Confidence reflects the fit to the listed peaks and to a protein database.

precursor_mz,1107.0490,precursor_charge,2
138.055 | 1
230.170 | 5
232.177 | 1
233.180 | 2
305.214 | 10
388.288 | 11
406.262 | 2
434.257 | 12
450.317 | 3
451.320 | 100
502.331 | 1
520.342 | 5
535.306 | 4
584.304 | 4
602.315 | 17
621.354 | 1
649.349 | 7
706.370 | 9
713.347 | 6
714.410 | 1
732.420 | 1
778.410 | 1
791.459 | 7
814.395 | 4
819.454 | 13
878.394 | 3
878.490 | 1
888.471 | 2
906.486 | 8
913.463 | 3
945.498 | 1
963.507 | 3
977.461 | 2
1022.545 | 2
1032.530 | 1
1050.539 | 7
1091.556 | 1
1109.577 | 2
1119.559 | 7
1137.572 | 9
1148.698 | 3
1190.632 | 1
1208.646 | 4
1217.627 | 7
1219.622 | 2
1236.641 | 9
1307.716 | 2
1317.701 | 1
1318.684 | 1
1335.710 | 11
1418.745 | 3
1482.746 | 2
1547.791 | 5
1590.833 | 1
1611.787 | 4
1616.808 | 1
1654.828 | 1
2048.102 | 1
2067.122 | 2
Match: (tmtpro)-ETNGLSGSSVVM(ox)EC(triox)K(tmtpro)
Reliability: 0.90
Modifications: a TMTpro tag on the N-terminus, oxidation on M12, trioxidation on C14 and a TMTpro tag on K15 | Calculated monoisotopic mass: 2212.0848 Da | Precursor error: -0.6 ppm | Intensity explained: 85% | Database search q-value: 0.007 | From protein: Titin (TTN, Q8WZ42) | Measured neutral mass: 2212.083 Da
Marked peaks: 451.320 -> y_1+, 602.315 -> y_2+, 819.454 -> b_5+, 434.257 -> b_1+, 1335.710 -> b_11+, 305.214 -> intact tag, 706.370 -> b_4+, 1236.641 -> b_10+, 1137.572 -> b_9+, 906.486 -> b_6+, 791.459 -> a_5+, 1050.539 -> b_8+, 649.349 -> b_3+, 1119.559 -> b_9-H2O+, 713.347 -> y_3-H2O+, 1547.791 -> b_13-CH4SO+, 814.395 -> y_4-CH4SO+, 584.304 -> y_2-H2O+, 1208.646 -> a_10+, 535.306 -> b_2+, 1611.787 -> b_13+, 913.463 -> y_5-CH4SO+, 963.507 -> b_7+, 878.394 -> y_4+, 1418.745 -> b_12-CH4SO+, 977.461 -> y_5+, 406.262 -> a_1+, 1022.545 -> a_8+, 1109.577 -> a_9+, 888.471 -> b_6-H2O+, 1219.622 -> b_10-NH3+, 1307.716 -> a_11+, 1482.746 -> b_12+, 1032.530 -> b_8-H2O+, 1318.684 -> b_11-NH3+, 878.490 -> a_6+, 945.498 -> b_7-H2O+, 1317.701 -> b_11-H2O+, 621.354 -> a_3+

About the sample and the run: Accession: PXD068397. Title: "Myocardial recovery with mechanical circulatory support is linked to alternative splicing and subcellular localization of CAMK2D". Biological source: Homo sapiens. Digestion protease: trypsin. Mass spectrometer used: Q Exactive HF-X. Fragment m/z values are singly charged equivalents where a charge could be assigned, and as recorded otherwise.